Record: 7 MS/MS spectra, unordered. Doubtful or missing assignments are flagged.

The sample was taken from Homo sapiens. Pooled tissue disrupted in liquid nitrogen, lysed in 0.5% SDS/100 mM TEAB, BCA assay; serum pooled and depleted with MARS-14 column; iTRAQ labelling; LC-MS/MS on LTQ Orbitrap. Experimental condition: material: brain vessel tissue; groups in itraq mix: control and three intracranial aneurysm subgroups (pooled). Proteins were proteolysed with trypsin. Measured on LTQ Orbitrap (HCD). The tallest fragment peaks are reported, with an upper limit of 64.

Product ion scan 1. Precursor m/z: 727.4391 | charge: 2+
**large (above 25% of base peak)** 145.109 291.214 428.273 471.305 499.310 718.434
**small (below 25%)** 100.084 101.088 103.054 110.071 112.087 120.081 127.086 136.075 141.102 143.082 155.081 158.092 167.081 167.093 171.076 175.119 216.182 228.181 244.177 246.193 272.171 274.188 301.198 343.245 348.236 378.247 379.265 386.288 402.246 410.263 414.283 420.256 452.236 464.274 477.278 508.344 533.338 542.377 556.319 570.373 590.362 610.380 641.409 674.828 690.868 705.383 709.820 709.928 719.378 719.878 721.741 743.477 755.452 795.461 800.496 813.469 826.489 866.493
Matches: no reliable match
Precursor neutral mass: 1452.864 Da

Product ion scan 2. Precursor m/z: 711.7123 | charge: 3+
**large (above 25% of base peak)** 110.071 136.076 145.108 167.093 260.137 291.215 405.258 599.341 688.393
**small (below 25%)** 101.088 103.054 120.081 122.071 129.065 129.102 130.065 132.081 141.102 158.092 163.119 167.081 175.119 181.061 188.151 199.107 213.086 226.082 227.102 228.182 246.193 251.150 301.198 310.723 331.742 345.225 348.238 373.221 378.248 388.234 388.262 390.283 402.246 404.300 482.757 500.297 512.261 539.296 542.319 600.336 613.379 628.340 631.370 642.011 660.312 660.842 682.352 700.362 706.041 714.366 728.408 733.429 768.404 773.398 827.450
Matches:
1) [+144.1021]-DLPETLNELHLDH[+57.0215]NK[+144.1021]	70%
2) [+144.1021]-DLPETLNELHLD[+57.0215]HNK[+144.1021]	5%
3) something unlisted	25%
Localization is not certain.
Precursor neutral mass: 2132.115 Da
Annotation, taking the likeliest candidate:
mz,ion
110.071,imm. H
145.108,intact tag
260.137,b1
291.215,y1
345.225,a2
373.221,b2
388.234,y2-NH3
405.258,y2
482.757,y6++
539.296,y7++
599.341,y3
660.842,y9++
682.352,b5-H2O
700.362,b5
706.041,precursor-NH3+++
714.366,y4
827.450,y5

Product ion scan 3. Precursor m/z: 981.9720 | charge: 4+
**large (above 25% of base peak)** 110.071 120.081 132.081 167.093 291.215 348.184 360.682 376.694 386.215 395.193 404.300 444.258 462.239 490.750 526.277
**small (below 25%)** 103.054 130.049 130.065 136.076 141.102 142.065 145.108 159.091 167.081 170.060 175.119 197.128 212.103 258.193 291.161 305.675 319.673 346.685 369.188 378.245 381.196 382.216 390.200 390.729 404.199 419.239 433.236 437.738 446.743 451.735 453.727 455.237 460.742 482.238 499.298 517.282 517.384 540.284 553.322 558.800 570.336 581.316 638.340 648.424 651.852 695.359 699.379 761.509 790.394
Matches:
1) [+144.1021]-YFAH[+57.0215]SILTVSEEEWNTGETYTC[+57.0215]VVAHEALPNR	40%
2) something unlisted	60%
Precursor neutral mass: 3923.859 Da
Annotation:
mz,ion
110.071,imm. H
120.081,imm. F
136.076,imm. Y
145.108,intact tag
159.091,imm. W
175.119,y1
360.682,b4++
369.188,y3-NH3
386.215,y3
395.193,b5-H2O++
404.199,b5++
451.735,b6-H2O++
455.237,b2
460.742,b6++
499.298,y4
517.282,b7++
526.277,b3
558.800,b8-H2O++
570.336,y5
651.852,b10-H2O++
699.379,y6

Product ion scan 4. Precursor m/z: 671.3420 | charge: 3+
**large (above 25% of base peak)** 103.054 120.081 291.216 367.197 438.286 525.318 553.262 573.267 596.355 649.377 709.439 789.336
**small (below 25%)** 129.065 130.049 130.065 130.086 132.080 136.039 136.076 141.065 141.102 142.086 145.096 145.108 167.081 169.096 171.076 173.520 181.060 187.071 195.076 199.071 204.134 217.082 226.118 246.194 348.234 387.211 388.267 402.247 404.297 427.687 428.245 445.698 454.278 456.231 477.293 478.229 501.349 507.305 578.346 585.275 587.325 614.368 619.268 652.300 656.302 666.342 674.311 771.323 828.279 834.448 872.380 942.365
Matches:
1) [+144.1021]-ETTD[-18.0106]TDTADQVIASFK[+144.1021]	40%
2) [+144.1021]-E[-18.0106]TTDTDTADQVIASFK[+144.1021]	25%
3) [+144.1021]-ET[-18.0106]TDTDTADQVIASFK[+144.1021]	10%
4) [+144.1021]-ETT[-18.0106]DTDTADQVIASFK[+144.1021]	10%
5) something unlisted	15%
Localization is not certain.
Precursor neutral mass: 2011.004 Da
Annotation, taking the likeliest candidate:
mz,ion
120.081,imm. F
171.076,TD[-18.0106]-CO internal
181.060,TD[-18.0106]-H2O internal
187.071,AD internal
199.071,TD[-18.0106] internal
217.082,TD internal
291.216,y1
438.286,y2
507.305,y3-H2O
525.318,y3
573.267,b4
578.346,y4-H2O
596.355,y4
656.302,b5-H2O
674.311,b5
709.439,y5
771.323,b6-H2O
789.336,b6
872.380,b7-H2O

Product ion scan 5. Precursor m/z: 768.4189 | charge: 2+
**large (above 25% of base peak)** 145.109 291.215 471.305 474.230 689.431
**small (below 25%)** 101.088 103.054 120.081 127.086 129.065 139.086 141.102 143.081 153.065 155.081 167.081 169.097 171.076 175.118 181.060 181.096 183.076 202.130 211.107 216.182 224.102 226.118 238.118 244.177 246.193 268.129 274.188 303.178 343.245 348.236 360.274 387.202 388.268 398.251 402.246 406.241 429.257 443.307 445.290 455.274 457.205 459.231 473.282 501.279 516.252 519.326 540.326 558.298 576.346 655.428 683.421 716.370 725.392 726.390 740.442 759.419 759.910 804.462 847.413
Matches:
1) [+144.1021]-VVQC[+71.0371]SDLGLDK[+144.1021]	75%
2) something unlisted	25%
Precursor neutral mass: 1534.823 Da
Annotation:
mz,ion
145.109,intact tag
216.182,a1
244.177,b1
274.188,y1-NH3
291.215,y1
343.245,b2
406.241,y2
443.307,a3
471.305,b3
519.326,y3
576.346,y4
689.431,y5
759.419,precursor-H2O++
759.910,precursor-NH3++
804.462,y6
847.413,b6

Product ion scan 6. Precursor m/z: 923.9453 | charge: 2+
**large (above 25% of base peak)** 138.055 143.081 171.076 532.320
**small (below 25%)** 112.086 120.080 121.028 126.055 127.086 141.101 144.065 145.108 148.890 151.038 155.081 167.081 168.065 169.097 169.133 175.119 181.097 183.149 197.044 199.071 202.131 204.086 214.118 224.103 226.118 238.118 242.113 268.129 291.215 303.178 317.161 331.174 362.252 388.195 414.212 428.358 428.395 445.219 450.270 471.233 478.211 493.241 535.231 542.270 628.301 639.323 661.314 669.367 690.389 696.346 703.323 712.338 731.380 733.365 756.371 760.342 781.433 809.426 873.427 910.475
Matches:
1) [+144.1021]-GEM[+15.9949]GPAGIP[+15.9949]GAP[+15.9949]GLM[+15.9949]GAR	40%
2) something unlisted	60%
Precursor neutral mass: 1845.876 Da
Annotation:
mz,ion
112.086,imm. R-NH3
145.108,intact tag
175.119,y1
202.131,b1
303.178,y3
331.174,b2
414.212,b3-CH4SO
471.233,b4-CH4SO
478.211,b3
535.231,b4
639.323,b6-CH4SO
669.367,y7-CH4SO
696.346,b7-CH4SO
703.323,b6
733.365,y7
760.342,b7
809.426,b8-CH4SO
873.427,b8
910.475,y10-CH4SO

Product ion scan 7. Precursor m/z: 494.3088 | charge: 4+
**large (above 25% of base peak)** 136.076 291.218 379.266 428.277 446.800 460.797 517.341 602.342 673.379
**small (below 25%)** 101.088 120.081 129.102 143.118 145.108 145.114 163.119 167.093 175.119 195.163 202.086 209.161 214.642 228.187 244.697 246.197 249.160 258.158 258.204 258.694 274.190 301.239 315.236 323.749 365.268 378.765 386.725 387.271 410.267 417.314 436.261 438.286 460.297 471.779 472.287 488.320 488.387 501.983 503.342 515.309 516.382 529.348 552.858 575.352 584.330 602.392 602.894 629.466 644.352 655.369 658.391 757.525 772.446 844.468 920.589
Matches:
1) [+144.1021]-K[+144.1021]VIQYLAHVASSPK[+144.1021] isolated at M+1	90%
Chemical formula: C83[13C]9H153N22[15N]3O22 | Monoisotopic mass: 1972.1835 Da | Bonds covered: 8 of 13 | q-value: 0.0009 | Precursor neutral mass: 1973.206 Da (M+1 peak)
Annotation:
mz,ion
136.076,imm. Y
209.161,b1++
258.694,b2++
274.190,y1-NH3
291.218,y1
315.236,b3++
379.266,b4++
417.314,b1
460.797,b5++
488.387,a2
516.382,b2
517.341,b6++
552.858,b7++
629.466,b3
757.525,b4
920.589,b5